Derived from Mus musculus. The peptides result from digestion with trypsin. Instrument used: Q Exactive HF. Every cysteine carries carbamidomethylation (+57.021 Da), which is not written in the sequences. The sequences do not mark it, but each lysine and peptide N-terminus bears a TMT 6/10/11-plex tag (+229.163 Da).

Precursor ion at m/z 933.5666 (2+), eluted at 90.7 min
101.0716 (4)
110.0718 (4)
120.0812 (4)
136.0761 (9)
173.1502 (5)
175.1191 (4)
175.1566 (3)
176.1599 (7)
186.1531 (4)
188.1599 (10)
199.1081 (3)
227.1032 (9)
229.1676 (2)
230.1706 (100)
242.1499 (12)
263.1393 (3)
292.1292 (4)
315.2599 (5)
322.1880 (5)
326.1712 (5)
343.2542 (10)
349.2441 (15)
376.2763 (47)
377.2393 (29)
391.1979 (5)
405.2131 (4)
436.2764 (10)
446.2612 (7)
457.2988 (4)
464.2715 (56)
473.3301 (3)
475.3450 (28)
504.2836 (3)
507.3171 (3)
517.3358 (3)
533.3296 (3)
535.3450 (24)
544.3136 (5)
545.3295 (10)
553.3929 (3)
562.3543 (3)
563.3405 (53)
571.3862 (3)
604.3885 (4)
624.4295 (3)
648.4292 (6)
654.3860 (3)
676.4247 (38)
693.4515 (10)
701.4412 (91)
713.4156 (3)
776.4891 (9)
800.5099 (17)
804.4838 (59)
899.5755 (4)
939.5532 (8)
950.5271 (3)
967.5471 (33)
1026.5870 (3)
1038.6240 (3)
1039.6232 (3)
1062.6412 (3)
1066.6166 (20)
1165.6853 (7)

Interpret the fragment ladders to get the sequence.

With a charge of 2+, the precursor at m/z 933.5666 amounts to 1865.119 Da as a neutral molecule.

y ions in order from the C-terminus, measured from water plus a proton (19.018):
y1 376.2763: +357.2585 = K(+229.16)
y2 475.3450: +99.0687 = V
y3 604.3885: +129.0435 = E
y4 701.4412: +97.0527 = P
y5 800.5099: +99.0687 = V
y6 899.5755: +99.0656 = V
y7 1062.6412: +163.0657 = Y
Last y ion to MH+: 803.48 = unidentified residues

For the b series, read from the N-terminus and start from a proton (1.007):
b1 377.2393: +376.2320 = F with the terminal +229.16
b2 464.2715: +87.0322 = S
b3 563.3405: +99.0690 = V
b4 676.4247: +113.0842 = L/I
b5 804.4838: +128.0591 = Q
b6 967.5471: +163.0633 = Y
b7 1066.6166: +99.0695 = V
b8 1165.6853: +99.0687 = V

The peptide FSVLQYVVPEVK is the match, with a theoretical mass of 1865.107 Da. Note that the steps do not separate L from I.

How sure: 99%
Peak assignments: 230.1706 -> intact tag, 701.4412 -> y4, 804.4838 -> b5, 464.2715 -> b2, 563.3405 -> b3, 376.2763 -> y1, 676.4247 -> b4, 967.5471 -> b6, 377.2393 -> b1, 475.3450 -> y2, 535.3450 -> a3, 1066.6166 -> b7, 800.5099 -> y5, 349.2441 -> a1, 242.1499 -> internal-LQ, 545.3295 -> b3-H2O, 436.2764 -> a2, 776.4891 -> a5, 136.0761 -> imm. Y, 227.1032 -> internal-PE, 939.5532 -> a6, 446.2612 -> b2-H2O, 1165.6853 -> b8, 648.4292 -> a4, 326.1712 -> internal-VPE, 391.1979 -> internal-QYV, 120.0812 -> imm. F, 405.2131 -> internal-LQY, 899.5755 -> y6, 292.1292 -> internal-QY, 101.0716 -> imm. Q, 604.3885 -> y3, 504.2836 -> internal-VLQY, 1062.6412 -> y7, 199.1081 -> internal-PE-CO, 263.1393 -> internal-YV, 1039.6232 -> a7 M+1, 1038.6240 -> a7, 950.5271 -> b6-NH3